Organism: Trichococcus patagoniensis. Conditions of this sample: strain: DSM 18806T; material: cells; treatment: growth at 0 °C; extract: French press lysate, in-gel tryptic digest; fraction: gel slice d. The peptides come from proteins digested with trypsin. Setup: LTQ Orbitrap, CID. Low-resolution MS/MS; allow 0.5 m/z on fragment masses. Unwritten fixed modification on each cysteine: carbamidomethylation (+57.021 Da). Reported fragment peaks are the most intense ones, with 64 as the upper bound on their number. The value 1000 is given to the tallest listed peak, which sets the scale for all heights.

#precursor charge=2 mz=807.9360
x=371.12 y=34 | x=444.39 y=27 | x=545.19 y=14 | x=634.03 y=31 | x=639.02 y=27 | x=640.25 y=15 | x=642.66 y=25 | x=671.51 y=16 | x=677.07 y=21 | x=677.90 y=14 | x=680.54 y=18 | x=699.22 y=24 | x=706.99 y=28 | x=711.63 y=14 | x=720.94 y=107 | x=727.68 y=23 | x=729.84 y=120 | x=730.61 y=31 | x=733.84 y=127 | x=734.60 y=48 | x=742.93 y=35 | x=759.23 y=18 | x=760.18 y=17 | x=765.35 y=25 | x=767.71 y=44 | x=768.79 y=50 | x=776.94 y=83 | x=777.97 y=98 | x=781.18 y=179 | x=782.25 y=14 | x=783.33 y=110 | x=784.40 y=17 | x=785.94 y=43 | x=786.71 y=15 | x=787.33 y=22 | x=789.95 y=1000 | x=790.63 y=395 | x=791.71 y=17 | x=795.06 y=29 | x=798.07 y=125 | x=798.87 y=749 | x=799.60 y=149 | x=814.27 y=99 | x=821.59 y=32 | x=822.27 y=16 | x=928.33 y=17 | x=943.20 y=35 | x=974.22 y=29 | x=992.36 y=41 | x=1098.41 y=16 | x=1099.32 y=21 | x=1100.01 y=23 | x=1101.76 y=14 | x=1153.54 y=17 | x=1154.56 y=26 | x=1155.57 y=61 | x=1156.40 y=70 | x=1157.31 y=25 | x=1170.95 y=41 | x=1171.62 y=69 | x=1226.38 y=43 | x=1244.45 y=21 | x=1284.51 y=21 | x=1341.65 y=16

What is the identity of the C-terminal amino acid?
R, arginine.

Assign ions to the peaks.
m/z 444.39: y3+ +RIR
m/z 1244.45: y10+
m/z 371.12: b3+ +VRD
m/z 699.22: b6+ +LTN
m/z 814.27: b7+ +D
m/z 943.20: b8+ +E
m/z 1171.62: b10+ +LD
m/z 720.94: b12++ +RI
m/z 783.33: y6-H2O+
m/z 1154.56: b10-NH3+
m/z 798.87: p-H2O++

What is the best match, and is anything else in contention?
1. VRDLTNDELDRIR [99%]

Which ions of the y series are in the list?
y3 and y10.

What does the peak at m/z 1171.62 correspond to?
The annotation at m/z 1171.62 is b10+, which stands for the first 10 residues (VRDLTNDELD), charge 1+.

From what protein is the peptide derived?
Small ribosomal subunit protein uS13 (rpsM, A0A2T5IP93), residues 45 to 57.